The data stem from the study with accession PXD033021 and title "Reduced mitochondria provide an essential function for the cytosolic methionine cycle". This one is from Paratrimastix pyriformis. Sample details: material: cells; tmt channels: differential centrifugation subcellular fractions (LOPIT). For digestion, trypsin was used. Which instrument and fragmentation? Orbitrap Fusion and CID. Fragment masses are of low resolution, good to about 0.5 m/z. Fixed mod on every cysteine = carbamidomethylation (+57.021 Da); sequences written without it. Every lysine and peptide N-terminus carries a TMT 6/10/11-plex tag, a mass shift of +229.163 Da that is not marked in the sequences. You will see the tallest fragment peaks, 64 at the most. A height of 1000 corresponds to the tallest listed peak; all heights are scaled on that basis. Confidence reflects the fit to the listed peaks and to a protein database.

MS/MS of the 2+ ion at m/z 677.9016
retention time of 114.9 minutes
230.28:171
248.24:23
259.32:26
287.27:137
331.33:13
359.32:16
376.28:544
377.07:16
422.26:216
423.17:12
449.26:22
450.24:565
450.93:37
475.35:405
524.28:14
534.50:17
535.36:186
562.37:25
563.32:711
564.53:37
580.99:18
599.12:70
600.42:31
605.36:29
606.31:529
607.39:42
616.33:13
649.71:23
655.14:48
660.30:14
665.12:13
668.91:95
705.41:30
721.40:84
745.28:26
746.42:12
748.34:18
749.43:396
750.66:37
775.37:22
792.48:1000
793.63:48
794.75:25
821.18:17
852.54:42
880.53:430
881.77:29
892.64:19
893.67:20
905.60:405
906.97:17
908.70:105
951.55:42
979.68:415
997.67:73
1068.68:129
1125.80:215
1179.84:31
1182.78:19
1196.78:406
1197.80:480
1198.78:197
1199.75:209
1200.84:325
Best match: GYIWMVK 0.99
Modifications: only the fixed ones
Theoretical neutral mass: 1353.7885 Da
Precursor mass error: +0.1 ppm
Backbone bonds with an ion: 6 of 6
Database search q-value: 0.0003
Ion assignments:
y1 376.28
y2 475.35
y3 606.31
y4 792.48
y5 905.60
y6 1068.68
b1 287.27
b2 450.24
b3 563.32
b4 749.43
b5 880.53
b6 979.68
y4-17 775.37
a1 259.32
a2 422.26
a3 535.36
a4 721.40
a5 852.54
a6 951.55
precursor-18^2 668.91
y3 13C 607.39
y4 13C 793.63